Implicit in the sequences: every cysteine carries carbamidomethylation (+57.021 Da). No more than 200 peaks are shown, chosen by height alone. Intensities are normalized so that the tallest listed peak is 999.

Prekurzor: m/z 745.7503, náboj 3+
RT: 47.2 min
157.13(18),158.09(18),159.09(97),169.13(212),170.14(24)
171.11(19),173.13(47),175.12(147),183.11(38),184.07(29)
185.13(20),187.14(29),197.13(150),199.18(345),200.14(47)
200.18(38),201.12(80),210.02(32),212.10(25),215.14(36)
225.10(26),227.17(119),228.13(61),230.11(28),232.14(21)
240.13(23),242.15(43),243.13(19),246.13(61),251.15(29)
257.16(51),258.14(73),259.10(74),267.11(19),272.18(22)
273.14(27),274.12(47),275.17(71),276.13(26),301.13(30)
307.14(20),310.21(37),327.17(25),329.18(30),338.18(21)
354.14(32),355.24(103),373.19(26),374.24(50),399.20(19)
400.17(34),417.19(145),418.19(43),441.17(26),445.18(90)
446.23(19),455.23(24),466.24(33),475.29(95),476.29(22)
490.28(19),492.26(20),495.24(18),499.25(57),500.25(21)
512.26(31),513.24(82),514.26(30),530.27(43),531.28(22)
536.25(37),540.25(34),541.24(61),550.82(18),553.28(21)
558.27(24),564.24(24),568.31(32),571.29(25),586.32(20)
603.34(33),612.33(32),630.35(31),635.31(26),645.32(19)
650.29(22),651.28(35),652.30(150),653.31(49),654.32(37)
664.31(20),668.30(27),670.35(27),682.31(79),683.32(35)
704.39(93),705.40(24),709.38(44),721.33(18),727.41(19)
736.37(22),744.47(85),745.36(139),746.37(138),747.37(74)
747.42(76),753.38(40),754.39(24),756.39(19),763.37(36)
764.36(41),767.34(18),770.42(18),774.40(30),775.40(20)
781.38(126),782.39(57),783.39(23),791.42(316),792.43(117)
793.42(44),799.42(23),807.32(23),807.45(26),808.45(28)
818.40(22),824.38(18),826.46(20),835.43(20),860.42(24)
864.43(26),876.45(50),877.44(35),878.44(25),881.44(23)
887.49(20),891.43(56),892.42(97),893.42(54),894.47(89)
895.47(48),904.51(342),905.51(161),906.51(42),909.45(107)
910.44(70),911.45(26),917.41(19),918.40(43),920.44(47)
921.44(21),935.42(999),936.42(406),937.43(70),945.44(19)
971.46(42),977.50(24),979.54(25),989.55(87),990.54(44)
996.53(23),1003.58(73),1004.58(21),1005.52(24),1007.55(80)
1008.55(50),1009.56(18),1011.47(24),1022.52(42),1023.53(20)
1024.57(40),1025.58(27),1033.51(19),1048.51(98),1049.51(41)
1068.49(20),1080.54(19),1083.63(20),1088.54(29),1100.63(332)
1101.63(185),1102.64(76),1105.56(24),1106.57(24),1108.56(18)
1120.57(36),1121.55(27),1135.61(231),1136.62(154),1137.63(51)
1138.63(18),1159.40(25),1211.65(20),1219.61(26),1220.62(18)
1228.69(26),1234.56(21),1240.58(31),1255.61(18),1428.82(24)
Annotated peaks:
  275.17 y2+ +QK
  374.24 y3+ +V
  475.29 y4+ +T
  603.34 y5+ +Q
  704.39 y6+ +T
  791.42 y7+ +S
  904.51 y8+ +I
  1003.58 y9+ +V
  1100.63 y10+ +P
  550.82 y10++
  1228.69 y11+ +Q
  1428.82 y13+ +SL
  227.17 b2+ +LI
  355.24 b3+ +Q
  894.47 b8+
  1007.55 b9+ +L
  1135.61 b10+ +Q
  568.31 b10++
  257.16 y2-H2O+
  258.14 y2-NH3+
  586.32 y5-NH3+
  774.40 y7-NH3+
  887.49 y8-NH3+
  996.53 y18-NH3++
  876.45 b8-H2O+
  877.44 b8-NH3+
  989.55 b9-H2O+
  199.18 a2+
  310.21 PVI internal
  329.18 SLQ internal
  354.14 SEH internal
  418.19 STQT internal
  441.17 SEHS internal
  466.24 HSLQ internal
  200.18 a2+ 13C
  476.29 y4+ 13C
  705.40 y6+ 13C
  775.40 y7-NH3+ 13C
  792.43 y7+ 13C
  878.44 b8-NH3+ 13C
  895.47 b8+ 13C
  905.51 y8+ 13C
  1008.55 b9+ 13C
  1009.56 b9+ 13C2
  1101.63 y10+ 13C
  1102.64 y10+ 13C2
  1136.62 b10+ 13C
  1137.63 b10+ 13C2
  1138.63 b10+ 13C3
Best match: LIQVSEHSLQPVISTQTVQK (confidence 99%)
Modifications: none | Elemental formula: C98H167N27O32 | Calculated mass: 2234.2270 Da | Matched intensity: 35% | Bond coverage: 14 of 19 | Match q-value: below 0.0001 | Observed mass: 2234.229 Da

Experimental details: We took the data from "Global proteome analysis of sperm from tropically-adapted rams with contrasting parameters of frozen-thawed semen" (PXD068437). The sample was taken from Ovis aries. Experimental condition: strain: hair sheep. The protein sample was treated with trypsin for digestion. Spectrometer: Q Exactive Plus.